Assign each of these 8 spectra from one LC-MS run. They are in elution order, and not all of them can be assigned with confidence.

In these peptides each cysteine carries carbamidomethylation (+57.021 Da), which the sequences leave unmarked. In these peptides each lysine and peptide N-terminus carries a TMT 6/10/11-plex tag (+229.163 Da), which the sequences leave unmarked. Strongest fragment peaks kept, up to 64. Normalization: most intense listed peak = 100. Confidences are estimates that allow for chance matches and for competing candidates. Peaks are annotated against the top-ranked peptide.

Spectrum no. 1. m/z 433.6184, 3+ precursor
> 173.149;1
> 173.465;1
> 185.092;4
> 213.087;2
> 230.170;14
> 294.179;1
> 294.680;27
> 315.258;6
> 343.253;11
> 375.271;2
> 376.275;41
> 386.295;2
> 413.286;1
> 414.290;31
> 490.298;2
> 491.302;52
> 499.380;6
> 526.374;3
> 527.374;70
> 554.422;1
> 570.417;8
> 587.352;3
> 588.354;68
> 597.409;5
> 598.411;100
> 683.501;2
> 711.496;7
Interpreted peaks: 185.09 -> internal PD-CO | 213.09 -> internal PD | 230.17 -> cleaved tag | 294.68 -> y(3)++ | 315.26 -> a(1) | 343.25 -> b(1) | 376.28 -> y(1) | 386.30 -> a(2) | 414.29 -> b(2) | 491.30 -> y(2) | 499.38 -> a(3) | 527.37 -> b(3) | 570.42 -> a(4) | 588.35 -> y(3) | 598.41 -> b(4) | 683.50 -> a(5) | 711.50 -> b(5)
First choice: IALAIPDK
Est. probability: 0.99
Taxon: Chaetomium thermophilum | Stretches of unproven order: none

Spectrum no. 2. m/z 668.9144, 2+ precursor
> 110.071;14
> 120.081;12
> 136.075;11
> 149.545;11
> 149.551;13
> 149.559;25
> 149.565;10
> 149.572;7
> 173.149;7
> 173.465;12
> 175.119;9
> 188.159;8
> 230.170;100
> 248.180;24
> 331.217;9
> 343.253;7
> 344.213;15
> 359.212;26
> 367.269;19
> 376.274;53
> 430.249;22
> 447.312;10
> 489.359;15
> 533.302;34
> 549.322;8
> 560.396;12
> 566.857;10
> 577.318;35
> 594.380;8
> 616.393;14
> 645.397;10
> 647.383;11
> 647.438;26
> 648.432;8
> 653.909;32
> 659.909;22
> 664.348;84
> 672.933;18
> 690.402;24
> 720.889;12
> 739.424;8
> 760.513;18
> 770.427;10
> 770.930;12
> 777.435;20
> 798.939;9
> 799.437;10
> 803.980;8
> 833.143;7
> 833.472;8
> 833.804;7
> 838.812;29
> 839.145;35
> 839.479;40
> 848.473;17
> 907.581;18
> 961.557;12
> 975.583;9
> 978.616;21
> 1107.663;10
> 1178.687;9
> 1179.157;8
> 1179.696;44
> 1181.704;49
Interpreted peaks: 120.08 -> imm F | 230.17 -> cleaved tag | 331.22 -> a(1) | 359.21 -> b(1) | 376.27 -> y(1) | 430.25 -> b(2) | 489.36 -> y(2) | 549.32 -> a(3) | 560.40 -> y(3) | 577.32 -> b(3) | 659.91 -> p-H2O++ | 690.40 -> b(4) | 760.51 -> y(5) | 777.44 -> b(5) | 848.47 -> b(6) | 907.58 -> y(6) | 961.56 -> b(7) | 978.62 -> y(7)
First choice: EAFISALK
Est. probability: 0.99
Taxon: Chaetomium thermophilum | Stretches of unproven order: none

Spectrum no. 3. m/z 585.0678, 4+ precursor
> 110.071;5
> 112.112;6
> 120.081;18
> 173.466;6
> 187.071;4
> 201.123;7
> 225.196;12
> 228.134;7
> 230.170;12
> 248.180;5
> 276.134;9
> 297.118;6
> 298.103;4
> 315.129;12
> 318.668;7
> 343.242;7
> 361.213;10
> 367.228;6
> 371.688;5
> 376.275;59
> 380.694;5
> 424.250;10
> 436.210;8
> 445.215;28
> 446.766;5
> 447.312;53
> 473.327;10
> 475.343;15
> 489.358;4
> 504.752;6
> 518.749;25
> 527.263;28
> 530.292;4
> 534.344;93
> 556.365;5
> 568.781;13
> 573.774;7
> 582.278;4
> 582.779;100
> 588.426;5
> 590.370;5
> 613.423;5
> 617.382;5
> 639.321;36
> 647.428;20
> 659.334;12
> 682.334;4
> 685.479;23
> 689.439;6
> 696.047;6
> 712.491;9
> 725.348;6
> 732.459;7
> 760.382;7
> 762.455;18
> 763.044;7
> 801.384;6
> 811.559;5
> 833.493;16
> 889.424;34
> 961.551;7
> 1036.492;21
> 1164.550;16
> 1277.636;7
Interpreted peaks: 110.07 -> imm H | 120.08 -> imm F | 187.07 -> internal AD | 201.12 -> internal LS | 228.13 -> internal VQ | 230.17 -> cleaved tag | 276.13 -> internal FQ | 315.13 -> internal QAD | 367.23 -> b(1) | 371.69 -> b(4)-H2O++ | 376.28 -> y(1) | 380.69 -> b(4)++ | 436.21 -> b(5)-H2O++ | 445.22 -> b(5)++ | 447.31 -> y(2) | 518.75 -> b(6)++ | 530.29 -> b(2) | 534.34 -> y(3) | 573.77 -> b(7)-H2O++ | 582.78 -> b(7)++ | 639.32 -> b(8)++ | 647.43 -> y(4) | 659.33 -> b(3) | 760.38 -> b(4) | 762.46 -> y(5) | 833.49 -> y(6) | 889.42 -> b(5) | 961.55 -> y(7) | 1036.49 -> b(6) | 1164.55 -> b(7) | 1277.64 -> b(8)
First choice: HYETEFQLVQADLSAK
Est. probability: 0.99
Taxon: Chaetomium thermophilum | Stretches of unproven order: none

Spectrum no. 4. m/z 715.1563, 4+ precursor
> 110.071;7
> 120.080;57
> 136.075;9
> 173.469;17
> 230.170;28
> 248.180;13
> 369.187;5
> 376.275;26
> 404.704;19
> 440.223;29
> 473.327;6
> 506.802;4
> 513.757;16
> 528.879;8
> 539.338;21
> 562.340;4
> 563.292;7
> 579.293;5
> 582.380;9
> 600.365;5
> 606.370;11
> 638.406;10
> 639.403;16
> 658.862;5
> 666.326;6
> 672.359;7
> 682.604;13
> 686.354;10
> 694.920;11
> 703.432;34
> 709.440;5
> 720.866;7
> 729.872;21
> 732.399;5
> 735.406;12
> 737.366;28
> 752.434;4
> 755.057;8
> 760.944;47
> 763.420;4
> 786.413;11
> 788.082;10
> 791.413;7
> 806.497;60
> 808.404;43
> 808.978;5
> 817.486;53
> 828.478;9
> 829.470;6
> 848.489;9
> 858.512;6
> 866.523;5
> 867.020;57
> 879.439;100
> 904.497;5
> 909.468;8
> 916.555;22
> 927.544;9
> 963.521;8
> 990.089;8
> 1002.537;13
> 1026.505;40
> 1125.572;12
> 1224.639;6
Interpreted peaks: 120.08 -> imm F | 136.08 -> imm Y | 230.17 -> cleaved tag | 376.28 -> y(1) | 539.34 -> y(2) | 579.29 -> b(3) | 582.38 -> y(6)++ | 600.37 -> internal QNK | 638.41 -> y(3) | 639.40 -> y(7)++ | 666.33 -> b(4) | 694.92 -> y(8)-NH3++ | 703.43 -> y(8)++ | 709.44 -> y(4) | 737.37 -> b(5) | 752.43 -> y(9)-NH3++ | 760.94 -> y(9)++ | 806.50 -> y(5) | 808.40 -> b(6) | 808.98 -> y(10)-NH3++ | 817.49 -> y(10)++ | 858.51 -> y(11)-NH3++ | 867.02 -> y(11)++ | 879.44 -> b(7) | 916.56 -> y(12)++ | 990.09 -> y(13)++ | 1026.51 -> b(8) | 1125.57 -> b(9) | 1224.64 -> b(10)
First choice: FSDSAAAFVVLDQNKPAVYK
Est. probability: 0.99
Taxon: Chaetomium thermophilum | Stretches of unproven order: F1-D3

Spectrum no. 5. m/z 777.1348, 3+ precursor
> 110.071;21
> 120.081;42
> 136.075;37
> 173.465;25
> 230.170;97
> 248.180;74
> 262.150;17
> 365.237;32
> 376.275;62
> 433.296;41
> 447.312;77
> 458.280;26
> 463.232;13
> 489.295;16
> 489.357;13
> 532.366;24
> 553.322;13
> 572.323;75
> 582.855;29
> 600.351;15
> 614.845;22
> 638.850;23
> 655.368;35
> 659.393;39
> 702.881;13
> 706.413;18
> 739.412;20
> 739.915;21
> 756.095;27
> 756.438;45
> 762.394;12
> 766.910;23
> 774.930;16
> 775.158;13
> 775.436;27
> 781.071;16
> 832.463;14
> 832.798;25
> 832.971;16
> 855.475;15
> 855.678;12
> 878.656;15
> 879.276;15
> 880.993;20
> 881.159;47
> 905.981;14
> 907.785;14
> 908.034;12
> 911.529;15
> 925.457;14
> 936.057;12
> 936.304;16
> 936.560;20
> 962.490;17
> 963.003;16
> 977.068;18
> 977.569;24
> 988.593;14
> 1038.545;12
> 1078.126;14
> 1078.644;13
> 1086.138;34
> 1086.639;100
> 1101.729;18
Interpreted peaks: 120.08 -> imm F | 230.17 -> cleaved tag | 376.28 -> y(1) | 489.36 -> y(2) | 600.35 -> b(4) | 614.85 -> b(10)++ | 756.44 -> b(6) | 855.48 -> b(15)-H2O++ | 977.57 -> b(17)++ | 1101.73 -> y(8)
First choice: GELAGVTNTRPLFAALIK
Est. probability: 0.60
Competing matches: other (confidence 0.40)

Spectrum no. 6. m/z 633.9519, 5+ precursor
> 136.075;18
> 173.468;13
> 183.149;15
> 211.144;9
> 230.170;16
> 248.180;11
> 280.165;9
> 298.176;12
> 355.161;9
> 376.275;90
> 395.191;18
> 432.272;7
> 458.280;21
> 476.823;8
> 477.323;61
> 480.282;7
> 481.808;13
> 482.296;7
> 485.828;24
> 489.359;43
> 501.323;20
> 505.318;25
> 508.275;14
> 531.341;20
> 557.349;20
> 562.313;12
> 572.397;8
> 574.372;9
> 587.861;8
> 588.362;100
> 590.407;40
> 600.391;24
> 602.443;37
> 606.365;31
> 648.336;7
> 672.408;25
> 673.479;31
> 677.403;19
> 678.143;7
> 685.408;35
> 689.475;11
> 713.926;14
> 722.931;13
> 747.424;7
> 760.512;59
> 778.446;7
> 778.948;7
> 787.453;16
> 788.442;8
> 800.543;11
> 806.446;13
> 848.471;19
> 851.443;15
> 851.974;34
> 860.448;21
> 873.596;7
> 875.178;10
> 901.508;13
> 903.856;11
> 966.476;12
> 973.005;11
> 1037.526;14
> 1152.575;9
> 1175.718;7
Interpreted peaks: 230.17 -> cleaved tag | 376.28 -> y(1) | 432.27 -> b(3)++ | 481.81 -> b(4)++ | 505.32 -> y(2) | 531.34 -> b(5)++ | 588.36 -> b(6)++ | 606.37 -> y(3) | 672.41 -> b(8)++ | 677.40 -> y(4) | 713.93 -> b(9)-H2O++ | 722.93 -> b(9)++ | 778.45 -> b(10)-H2O++ | 778.95 -> b(10)-H2O++ M+1 | 787.45 -> b(10)++ | 806.45 -> y(5) | 851.97 -> b(11)++ | 901.51 -> b(12)++ | 966.48 -> y(6) | 1152.58 -> y(8) | 1175.72 -> b(6)
First choice: KFEVVNPATEEVIVSVCEATEK
Est. probability: 0.99
Taxon: Chaetomium thermophilum | Stretches of unproven order: K1-E3, P7-A8, I13-V14, S15-V16

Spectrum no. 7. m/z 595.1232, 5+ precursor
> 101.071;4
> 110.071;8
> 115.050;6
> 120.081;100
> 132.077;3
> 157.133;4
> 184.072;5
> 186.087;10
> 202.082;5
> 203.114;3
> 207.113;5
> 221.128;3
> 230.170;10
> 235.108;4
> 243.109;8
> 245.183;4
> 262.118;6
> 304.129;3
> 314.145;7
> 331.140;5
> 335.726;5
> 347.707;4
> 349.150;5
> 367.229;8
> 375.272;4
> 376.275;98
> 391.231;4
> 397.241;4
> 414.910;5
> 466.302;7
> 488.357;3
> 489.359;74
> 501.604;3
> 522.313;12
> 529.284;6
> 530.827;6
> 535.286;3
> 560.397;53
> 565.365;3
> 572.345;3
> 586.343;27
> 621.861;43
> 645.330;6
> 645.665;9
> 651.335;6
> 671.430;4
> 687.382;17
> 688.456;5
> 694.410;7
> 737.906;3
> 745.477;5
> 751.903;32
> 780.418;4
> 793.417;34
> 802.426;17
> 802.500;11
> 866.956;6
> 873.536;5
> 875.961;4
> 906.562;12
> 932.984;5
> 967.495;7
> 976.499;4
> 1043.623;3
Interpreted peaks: 101.07 -> imm Q | 110.07 -> imm H | 115.05 -> internal GG | 120.08 -> imm F | 184.07 -> internal NS-H2O | 186.09 -> internal GQ | 202.08 -> internal NS | 207.11 -> internal SF-CO | 230.17 -> cleaved tag | 235.11 -> internal SF | 243.11 -> internal GGQ | 245.18 -> y(2)++ | 262.12 -> internal FN | 314.15 -> internal AGGQ | 331.14 -> internal FNS-H2O | 347.71 -> b(4)++ | 349.15 -> internal FNS | 367.23 -> b(1) | 376.28 -> y(1) | 391.23 -> b(8)+++ | 397.24 -> b(5)++ | 414.91 -> b(9)+++ | 466.30 -> b(2) | 489.36 -> y(2) | 501.60 -> b(11)+++ | 522.31 -> b(7)++ | 535.29 -> b(12)+++ | 560.40 -> y(3) | 565.37 -> b(3) | 586.34 -> b(8)++ | 621.86 -> b(9)++ | 651.34 -> b(15)+++ | 671.43 -> y(4)-NH3 | 687.38 -> b(10)++ | 688.46 -> y(4) | 694.41 -> b(4) | 745.48 -> y(5) | 751.90 -> b(11)++ | 793.42 -> b(12)-H2O++ | 802.43 -> b(12)++ | 802.50 -> y(6) | 866.96 -> b(13)-H2O++ | 873.54 -> y(7) | 875.96 -> b(13)++ | 906.56 -> b(6) | 932.98 -> b(14)++ | 967.50 -> b(15)-H2O++ | 976.50 -> b(15)++ | 1043.62 -> b(7)
First choice: HVVEVLHQAMETFNSFAGGQALK
Est. probability: 0.99
Taxon: Chaetomium thermophilum | Stretches of unproven order: none

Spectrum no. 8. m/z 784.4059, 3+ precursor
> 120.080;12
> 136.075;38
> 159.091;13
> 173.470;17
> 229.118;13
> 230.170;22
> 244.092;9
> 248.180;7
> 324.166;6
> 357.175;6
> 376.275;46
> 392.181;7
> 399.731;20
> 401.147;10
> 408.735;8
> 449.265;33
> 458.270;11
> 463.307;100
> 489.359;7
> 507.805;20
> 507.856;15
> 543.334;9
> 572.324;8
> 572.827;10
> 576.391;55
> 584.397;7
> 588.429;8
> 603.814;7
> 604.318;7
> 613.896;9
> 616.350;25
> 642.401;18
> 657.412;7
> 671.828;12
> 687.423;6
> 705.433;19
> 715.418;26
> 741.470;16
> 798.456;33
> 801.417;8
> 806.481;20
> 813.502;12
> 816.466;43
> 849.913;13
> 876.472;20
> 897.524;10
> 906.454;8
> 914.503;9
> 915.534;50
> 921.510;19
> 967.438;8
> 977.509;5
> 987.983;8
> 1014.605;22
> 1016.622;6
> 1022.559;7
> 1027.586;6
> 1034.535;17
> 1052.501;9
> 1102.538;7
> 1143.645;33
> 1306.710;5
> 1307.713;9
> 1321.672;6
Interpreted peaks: 120.08 -> imm F | 159.09 -> imm W | 230.17 -> cleaved tag | 543.33 -> b(3) | 642.40 -> b(4) | 741.47 -> b(5) | 876.47 -> y(7) | 977.51 -> y(8) | 1034.54 -> y(9)
First choice: AIEVVM(ox)ENWGTPAFWLSR
Est. probability: 0.90
Taxon: Chaetomium thermophilum | Stretches of unproven order: A1-E3, M6-W9, P12-R18

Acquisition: Organism(s): Thermochaetoides thermophila. Experimental condition: strain: CGMCC 3.17990; material: mycelium; medium: CCM medium; time: 3 days growth; temperature: 30, 50 and 55 °C mixed in one TMT set; fraction: 16. Peptides were produced with trypsin as the protease. Mass spectrometer Q Exactive Plus, fragmentation HCD.